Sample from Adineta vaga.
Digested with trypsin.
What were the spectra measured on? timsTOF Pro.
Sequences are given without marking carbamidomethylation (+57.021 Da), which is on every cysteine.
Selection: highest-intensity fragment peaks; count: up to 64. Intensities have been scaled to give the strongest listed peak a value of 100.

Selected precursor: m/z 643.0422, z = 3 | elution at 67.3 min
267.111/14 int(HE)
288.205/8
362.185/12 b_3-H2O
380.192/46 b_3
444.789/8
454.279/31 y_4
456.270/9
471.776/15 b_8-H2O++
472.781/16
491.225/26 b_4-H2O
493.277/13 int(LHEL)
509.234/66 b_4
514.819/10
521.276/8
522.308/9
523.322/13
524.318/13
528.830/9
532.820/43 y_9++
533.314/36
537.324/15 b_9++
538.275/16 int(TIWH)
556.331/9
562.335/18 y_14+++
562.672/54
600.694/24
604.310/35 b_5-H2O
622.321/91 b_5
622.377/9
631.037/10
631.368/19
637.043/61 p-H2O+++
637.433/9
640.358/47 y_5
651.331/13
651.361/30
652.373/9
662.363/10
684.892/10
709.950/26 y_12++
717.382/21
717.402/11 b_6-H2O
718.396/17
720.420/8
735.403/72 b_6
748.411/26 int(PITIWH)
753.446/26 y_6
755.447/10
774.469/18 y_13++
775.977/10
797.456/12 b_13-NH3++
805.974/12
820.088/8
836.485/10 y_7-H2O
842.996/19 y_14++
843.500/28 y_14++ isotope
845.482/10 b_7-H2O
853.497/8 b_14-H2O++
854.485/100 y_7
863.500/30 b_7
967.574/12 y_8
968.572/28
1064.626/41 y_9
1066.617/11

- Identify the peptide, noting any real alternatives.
  ELHELLKPITIWHIGK
Confidence in the match: 99%